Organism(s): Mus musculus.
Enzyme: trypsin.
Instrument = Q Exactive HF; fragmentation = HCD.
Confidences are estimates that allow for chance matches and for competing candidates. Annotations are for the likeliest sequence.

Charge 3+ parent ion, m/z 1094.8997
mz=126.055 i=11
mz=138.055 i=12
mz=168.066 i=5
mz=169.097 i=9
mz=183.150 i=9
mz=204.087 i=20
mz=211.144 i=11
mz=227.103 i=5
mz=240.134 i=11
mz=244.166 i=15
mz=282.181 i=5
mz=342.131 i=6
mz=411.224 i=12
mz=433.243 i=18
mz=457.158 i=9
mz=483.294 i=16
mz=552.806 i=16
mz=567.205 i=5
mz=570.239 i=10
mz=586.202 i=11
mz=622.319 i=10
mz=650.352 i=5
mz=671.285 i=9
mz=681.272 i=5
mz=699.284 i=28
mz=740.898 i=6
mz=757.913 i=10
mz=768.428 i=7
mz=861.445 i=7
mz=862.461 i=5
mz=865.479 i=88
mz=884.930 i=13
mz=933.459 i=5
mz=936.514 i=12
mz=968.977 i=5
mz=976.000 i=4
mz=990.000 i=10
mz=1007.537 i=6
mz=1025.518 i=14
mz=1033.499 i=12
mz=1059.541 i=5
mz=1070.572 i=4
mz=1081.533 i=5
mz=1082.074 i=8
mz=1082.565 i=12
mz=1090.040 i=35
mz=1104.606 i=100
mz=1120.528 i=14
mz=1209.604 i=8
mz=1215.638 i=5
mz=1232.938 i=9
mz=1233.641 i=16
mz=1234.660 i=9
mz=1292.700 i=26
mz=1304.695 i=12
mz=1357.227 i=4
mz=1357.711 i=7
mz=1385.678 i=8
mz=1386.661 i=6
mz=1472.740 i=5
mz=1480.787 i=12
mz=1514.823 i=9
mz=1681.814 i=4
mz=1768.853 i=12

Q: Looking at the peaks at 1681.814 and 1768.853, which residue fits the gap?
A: With a residue mass of 87.032, serine (S) matches the gap of 87.039.

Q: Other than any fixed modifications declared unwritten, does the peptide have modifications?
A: No modifications to list.

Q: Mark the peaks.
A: {"244.166": "y2", "483.294": "y5", "768.428": "y8", "865.479": "y9", "433.243": "y9²⁺", "936.514": "y10", "1104.606": "y12", "552.806": "y12²⁺", "1233.641": "y13", "1304.695": "y14", "1514.823": "y16", "757.913": "y16²⁺", "1082.074": "y24²⁺", "1292.700": "y28²⁺", "1357.227": "y29²⁺", "211.144": "b2", "570.239": "b5", "699.284": "b6", "1120.528": "b10", "1385.678": "b13", "1681.814": "b17", "1768.853": "b18", "884.930": "b18²⁺", "933.459": "b19²⁺", "990.000": "b20²⁺", "1025.518": "b21²⁺", "1090.040": "b22²⁺", "1209.604": "b25²⁺", "1215.638": "y13-H2O", "681.272": "b6-H2O", "1081.533": "b22-NH3²⁺", "183.150": "a2", "671.285": "a6", "169.097": "int PA", "227.103": "int PE", "240.134": "int APA", "282.181": "int PLA", "342.131": "int PED", "411.224": "int PLAE", "457.158": "int PEDD", "586.202": "int PEDDE"}

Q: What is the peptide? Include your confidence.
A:
1. LPEDDEPPARPPAPAGASPLAEPAAPPSTPAAPK (99%)